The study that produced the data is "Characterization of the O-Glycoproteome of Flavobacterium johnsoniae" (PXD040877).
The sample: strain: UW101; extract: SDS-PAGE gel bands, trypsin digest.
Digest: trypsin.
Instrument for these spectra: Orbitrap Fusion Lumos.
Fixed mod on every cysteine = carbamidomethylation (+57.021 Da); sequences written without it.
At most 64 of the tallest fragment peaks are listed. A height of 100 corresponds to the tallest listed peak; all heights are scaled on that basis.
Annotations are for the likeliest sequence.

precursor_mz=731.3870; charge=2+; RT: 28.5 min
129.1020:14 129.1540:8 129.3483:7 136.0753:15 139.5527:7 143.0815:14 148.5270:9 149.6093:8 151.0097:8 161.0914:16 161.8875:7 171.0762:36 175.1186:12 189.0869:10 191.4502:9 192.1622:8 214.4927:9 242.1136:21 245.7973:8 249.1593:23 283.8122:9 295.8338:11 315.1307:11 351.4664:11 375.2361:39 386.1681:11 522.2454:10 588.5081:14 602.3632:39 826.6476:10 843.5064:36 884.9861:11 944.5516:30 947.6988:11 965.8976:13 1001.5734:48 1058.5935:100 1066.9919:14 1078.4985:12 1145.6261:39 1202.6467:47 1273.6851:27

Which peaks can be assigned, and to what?
mz,ion
161.0914,a2
171.0762,b2-18
175.1186,y1
189.0869,b2
242.1136,b3-18
375.2361,y3
386.1681,b5-18
602.3632,y5
843.5064,y7
944.5516,y8
1001.5734,y9
1058.5935,y10
1145.6261,y11
1202.6467,y12
1273.6851,y13

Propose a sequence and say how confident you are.
STAGSGGTIQNISLR (99%)

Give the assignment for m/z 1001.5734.
At m/z 1001.5734 the ion is y9, which denotes the last 9 residues (GTIQNISLR), charge 1+.

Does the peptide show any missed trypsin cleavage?
None present.

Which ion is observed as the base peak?
Ion y10 is the peak at m/z 1058.5935: the last 10 residues (GGTIQNISLR), charge 1+.

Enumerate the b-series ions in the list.
b2.